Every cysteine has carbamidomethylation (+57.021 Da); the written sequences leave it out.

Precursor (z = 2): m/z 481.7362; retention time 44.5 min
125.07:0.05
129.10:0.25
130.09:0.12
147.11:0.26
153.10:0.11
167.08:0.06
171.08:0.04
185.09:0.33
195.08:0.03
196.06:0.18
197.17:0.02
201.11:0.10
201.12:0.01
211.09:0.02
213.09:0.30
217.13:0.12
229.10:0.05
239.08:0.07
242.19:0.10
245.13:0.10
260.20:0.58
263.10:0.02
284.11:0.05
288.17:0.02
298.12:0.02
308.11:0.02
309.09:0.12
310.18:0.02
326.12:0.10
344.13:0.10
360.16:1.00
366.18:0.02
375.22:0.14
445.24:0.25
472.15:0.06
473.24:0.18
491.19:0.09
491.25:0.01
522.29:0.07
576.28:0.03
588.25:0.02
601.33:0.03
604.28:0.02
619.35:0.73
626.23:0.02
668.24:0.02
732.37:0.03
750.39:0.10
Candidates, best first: {"DPMPFDIK": "99%"}
Mods: none | Chemical formula: C44H67N9O13S | Precursor mass error: -0.1 ppm | Intensity explained: 80% | Organism: Homo sapiens | Residues whose order the peaks leave open: D1-P2
Fragment matches:
125.07:0.05 (unassigned)
129.10:0.25 (y1-H2O+)
130.09:0.12 (y1-NH3+)
147.11:0.26 (y1+)
153.10:0.11 (unassigned)
167.08:0.06 (unassigned)
171.08:0.04 (unassigned)
185.09:0.33 (a2+)
195.08:0.03 (b2-H2O+)
196.06:0.18 (unassigned)
197.17:0.02 (unassigned)
201.11:0.10 (PM-CO internal)
201.12:0.01 (unassigned)
211.09:0.02 (unassigned)
213.09:0.30 (b2+)
217.13:0.12 (PF-CO internal)
229.10:0.05 (PM internal)
239.08:0.07 (unassigned)
242.19:0.10 (y2-H2O+)
245.13:0.10 (PF internal)
260.20:0.58 (y2+)
263.10:0.02 (FD internal)
284.11:0.05 (unassigned)
288.17:0.02 (unassigned)
298.12:0.02 (unassigned)
308.11:0.02 (unassigned)
309.09:0.12 (unassigned)
310.18:0.02 (y5++)
326.12:0.10 (b3-H2O+)
344.13:0.10 (b3+)
360.16:1.00 (PFD internal)
366.18:0.02 (unassigned)
375.22:0.14 (y3+)
445.24:0.25 (unassigned)
472.15:0.06 (unassigned)
473.24:0.18 (PFDI internal)
491.19:0.09 (MPFD internal)
491.25:0.01 (unassigned)
522.29:0.07 (y4+)
576.28:0.03 (unassigned)
588.25:0.02 (b5+)
601.33:0.03 (y5-H2O+)
604.28:0.02 (unassigned)
619.35:0.73 (y5+)
626.23:0.02 (unassigned)
668.24:0.02 (unassigned)
732.37:0.03 (y6-H2O+)
750.39:0.10 (y6+)

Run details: The sample was sourced from Homo sapiens. These are HCD spectra.